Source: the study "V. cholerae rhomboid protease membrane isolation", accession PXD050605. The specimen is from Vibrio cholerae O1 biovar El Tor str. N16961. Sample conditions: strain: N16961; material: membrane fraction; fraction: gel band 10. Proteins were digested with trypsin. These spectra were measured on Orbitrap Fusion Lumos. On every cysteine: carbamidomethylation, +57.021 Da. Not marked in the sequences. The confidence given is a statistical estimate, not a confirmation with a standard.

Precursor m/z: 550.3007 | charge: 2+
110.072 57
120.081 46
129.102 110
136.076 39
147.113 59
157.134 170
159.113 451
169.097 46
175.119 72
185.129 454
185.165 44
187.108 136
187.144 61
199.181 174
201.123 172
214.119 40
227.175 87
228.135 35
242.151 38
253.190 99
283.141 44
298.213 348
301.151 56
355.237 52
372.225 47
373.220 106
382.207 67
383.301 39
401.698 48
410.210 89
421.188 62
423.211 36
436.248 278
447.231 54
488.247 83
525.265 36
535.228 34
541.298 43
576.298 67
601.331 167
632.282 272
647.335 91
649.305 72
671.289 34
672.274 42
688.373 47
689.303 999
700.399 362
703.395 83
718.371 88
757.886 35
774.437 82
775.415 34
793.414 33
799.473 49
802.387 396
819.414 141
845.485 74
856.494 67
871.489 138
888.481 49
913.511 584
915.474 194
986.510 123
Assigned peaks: 147.113 -> y(1) | 421.188 -> y(4) | 535.228 -> y(5) | 632.282 -> y(6) | 689.303 -> y(7) | 802.387 -> y(8) | 401.698 -> y(8) 2+ | 915.474 -> y(9) | 986.510 -> y(10) | 185.129 -> b(2) | 298.213 -> b(3) | 129.102 -> y(1)-H2O | 187.108 -> y(2)-NH3 | 672.274 -> y(7)-NH3 | 157.134 -> a(2) | 541.298 -> prec-H2O 2+ | 199.181 -> internal LI-CO | 227.175 -> internal LI | 355.237 -> internal ALIG | 382.207 -> internal IGPN
Peptide: IALIGPNGCGK - very strong
PTMs: only the fixed ones | Formula: C47H82N14O14S | Precursor mass error: +1.2 ppm | Share of listed intensity explained: 47% | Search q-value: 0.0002 | Protein's organism: Vibrio cholerae | Observed mass: 1098.587 Da
Further peaks fit a co-eluting peptide: SVGGVVIDTPR (2+), giving 175.119 -> y(1) | 301.151 -> b(4) | 373.220 -> y(3) | 488.247 -> y(4) | 601.331 -> y(5) | 700.399 -> y(6) | 799.473 -> y(7) | 856.494 -> y(8) | 913.511 -> y(9)